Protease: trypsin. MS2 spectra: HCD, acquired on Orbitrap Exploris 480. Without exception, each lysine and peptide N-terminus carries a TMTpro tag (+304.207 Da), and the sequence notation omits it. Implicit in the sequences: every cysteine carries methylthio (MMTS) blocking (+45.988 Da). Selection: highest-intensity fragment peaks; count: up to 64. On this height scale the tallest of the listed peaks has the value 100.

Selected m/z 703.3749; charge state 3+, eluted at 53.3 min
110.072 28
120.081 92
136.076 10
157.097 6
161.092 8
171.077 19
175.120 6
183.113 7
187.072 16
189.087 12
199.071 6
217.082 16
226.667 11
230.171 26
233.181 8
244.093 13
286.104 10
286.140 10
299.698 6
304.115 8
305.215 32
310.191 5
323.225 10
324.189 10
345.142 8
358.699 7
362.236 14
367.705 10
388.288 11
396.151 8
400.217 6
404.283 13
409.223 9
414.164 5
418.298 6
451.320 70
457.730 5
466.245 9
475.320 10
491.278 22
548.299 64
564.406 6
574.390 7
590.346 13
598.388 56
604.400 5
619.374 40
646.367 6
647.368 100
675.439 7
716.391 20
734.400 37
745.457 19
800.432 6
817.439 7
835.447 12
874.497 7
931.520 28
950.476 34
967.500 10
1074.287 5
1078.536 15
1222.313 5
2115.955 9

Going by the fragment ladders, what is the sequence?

The neutral mass is 2107.103 Da for the 3+ precursor at m/z 703.3749.

y series from the C-terminal end, starting value H2O + H+ (19.018):
y1 451.320: +432.302 = K(+304.21)
y2 598.388: +147.068 = F
y3 745.457: +147.069 = F
y4 874.497: +129.040 = E
y5 931.520: +57.023 = G
MH+ exceeds the last y ion by 1176.59, corresponding to a gap, left open

b series, reading in from the N-terminus, initial value a proton (1.007):
b1 362.236: +361.229 = G with the terminal +304.21
b2 491.278: +129.042 = E
b3 548.299: +57.021 = G
b4 647.368: +99.069 = V
b5 734.400: +87.032 = S
b6 835.447: +101.047 = T
b7 950.476: +115.029 = D
b8 1078.536: +128.060 = Q

b 1078.536 plus y 931.520 differs from the neutral mass plus two protons by 99.06 = V

The peptide in the match is GEGVSTDQVGEFFK, at 2107.108 Da by calculation.

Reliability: 99%
Labelled peaks: 451.320: y1; 598.388: y2; 299.698: y2²⁺; 745.457: y3; 874.497: y4; 931.520: y5; 362.236: b1; 491.278: b2; 548.299: b3; 647.368: b4; 734.400: b5; 835.447: b6; 950.476: b7; 1078.536: b8; 716.391: b5-H2O; 817.439: b6-H2O; 619.374: a4; 157.097: int(GV); 161.092: int(ST-CO); 171.077: int(ST-H2O); 187.072: int(EG); 189.087: int(ST); 199.071: int(TD-H2O); 217.082: int(TD); 244.093: int(DQ); 286.104: int(STD-H2O); 286.140: int(EGV); 304.115: int(STD); 345.142: int(TDQ); 120.081: immonium F; 305.215: intact tag